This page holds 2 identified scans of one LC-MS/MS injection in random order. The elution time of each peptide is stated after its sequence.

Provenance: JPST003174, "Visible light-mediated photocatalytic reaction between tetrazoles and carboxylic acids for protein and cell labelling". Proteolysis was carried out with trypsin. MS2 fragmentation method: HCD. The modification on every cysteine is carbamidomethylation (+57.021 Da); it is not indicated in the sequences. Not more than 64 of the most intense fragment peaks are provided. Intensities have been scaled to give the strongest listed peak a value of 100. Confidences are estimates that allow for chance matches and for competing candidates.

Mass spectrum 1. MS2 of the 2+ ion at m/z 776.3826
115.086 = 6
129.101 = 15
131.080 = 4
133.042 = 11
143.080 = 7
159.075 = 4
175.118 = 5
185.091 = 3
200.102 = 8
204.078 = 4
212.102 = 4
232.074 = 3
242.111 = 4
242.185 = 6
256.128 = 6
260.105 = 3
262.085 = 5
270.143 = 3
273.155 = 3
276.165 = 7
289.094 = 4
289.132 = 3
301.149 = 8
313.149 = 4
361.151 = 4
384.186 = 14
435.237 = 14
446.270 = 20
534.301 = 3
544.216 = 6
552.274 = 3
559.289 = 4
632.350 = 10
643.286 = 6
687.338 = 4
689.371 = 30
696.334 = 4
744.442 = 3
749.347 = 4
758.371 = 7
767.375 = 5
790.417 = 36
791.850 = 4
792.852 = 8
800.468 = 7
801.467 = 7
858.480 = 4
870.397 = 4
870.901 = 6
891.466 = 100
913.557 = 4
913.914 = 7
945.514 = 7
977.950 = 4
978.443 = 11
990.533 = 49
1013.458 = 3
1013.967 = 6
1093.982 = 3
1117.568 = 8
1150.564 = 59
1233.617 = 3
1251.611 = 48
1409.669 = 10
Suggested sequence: AAGTTCVTTGWGLTR
How sure: 99%
Fragment assignments:
a2 115.09
internal GT-CO 131.08
C(cam) immonium 133.04
b2 143.08
internal GT 159.08
y1 175.12
b3 200.10
internal CV 260.11
internal TC 262.09
a4 273.16
y2 276.17
b4 301.15
internal TCV 361.15
b5-H2O 384.19
y4 446.27
b6-H2O 544.22
y5 632.35
b7-H2O 643.29
y6 689.37
y13-H2O(2+) 696.33
prec-H2O(2+) 767.38
y7 790.42
y8 891.47
y9 990.53
y10 1150.56
y11 1251.61
y13 1409.67
Recorded at 37.7 min

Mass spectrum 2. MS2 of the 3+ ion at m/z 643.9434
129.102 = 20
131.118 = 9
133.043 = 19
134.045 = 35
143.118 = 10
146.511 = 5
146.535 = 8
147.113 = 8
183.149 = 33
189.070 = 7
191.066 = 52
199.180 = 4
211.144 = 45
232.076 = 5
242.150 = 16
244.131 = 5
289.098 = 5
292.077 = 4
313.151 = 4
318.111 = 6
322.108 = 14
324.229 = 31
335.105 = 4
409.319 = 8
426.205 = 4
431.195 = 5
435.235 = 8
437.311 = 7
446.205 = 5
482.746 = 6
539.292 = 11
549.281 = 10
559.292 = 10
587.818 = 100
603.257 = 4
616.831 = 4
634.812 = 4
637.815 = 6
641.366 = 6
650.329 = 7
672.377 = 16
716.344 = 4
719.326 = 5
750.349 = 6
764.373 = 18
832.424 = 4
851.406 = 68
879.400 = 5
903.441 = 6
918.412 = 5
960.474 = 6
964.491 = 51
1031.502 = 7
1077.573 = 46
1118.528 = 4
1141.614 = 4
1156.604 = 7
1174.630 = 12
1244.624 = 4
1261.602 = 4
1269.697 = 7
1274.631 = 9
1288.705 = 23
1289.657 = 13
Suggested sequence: IKDAMICAGASGVSSCMGD
How sure: 99%
Fragment assignments:
C(cam) immonium 133.04
y1 134.05
y2 191.07
y3 322.11
b5 559.29
b13(2+) 637.82
b6 672.38
b8 903.44
b9 960.47
b10 1031.50
b11 1118.53
b13 1274.63
Recorded at 37.0 min